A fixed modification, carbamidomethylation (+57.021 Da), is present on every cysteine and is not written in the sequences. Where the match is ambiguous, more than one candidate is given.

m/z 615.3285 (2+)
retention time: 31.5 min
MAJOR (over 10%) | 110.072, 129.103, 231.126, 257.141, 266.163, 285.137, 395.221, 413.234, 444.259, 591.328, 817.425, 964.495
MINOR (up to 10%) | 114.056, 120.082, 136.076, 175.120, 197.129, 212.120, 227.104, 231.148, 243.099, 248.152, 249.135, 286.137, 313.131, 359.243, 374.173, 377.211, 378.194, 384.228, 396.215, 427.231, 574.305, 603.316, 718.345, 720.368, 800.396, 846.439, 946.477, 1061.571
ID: KHFPEFPATR
Match probability: 99%
Chemical formula: C58H84N16O14
Bond coverage: 6 of 9
Fragment annotation: y(7)+ (817.425) | y(8)+ (964.495) | y(5)+ (591.328) | int. HF (285.137) | int. HF-CO (257.141) | imm(H) (110.072) | b(3)-H2O+ (395.221) | b(3)+ (413.234) | b(2)+ (266.163) | y(4)+ (444.259) | y(1)+ (175.120) | b(2)-NH3+ (249.135) | int. FPE (374.173) | b(2)-H2O+ (248.152) | y(4)-NH3+ (427.231) | y(8)-H2O+ (946.477) | y(7)-NH3+ (800.396) | imm(F) (120.082) | y(6)+ (720.368) | y(5)-NH3+ (574.305) | int. PE (227.104)

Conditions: Sample source (organism): Homo sapiens. Digest: trypsin. How were the ions fragmented? By HCD.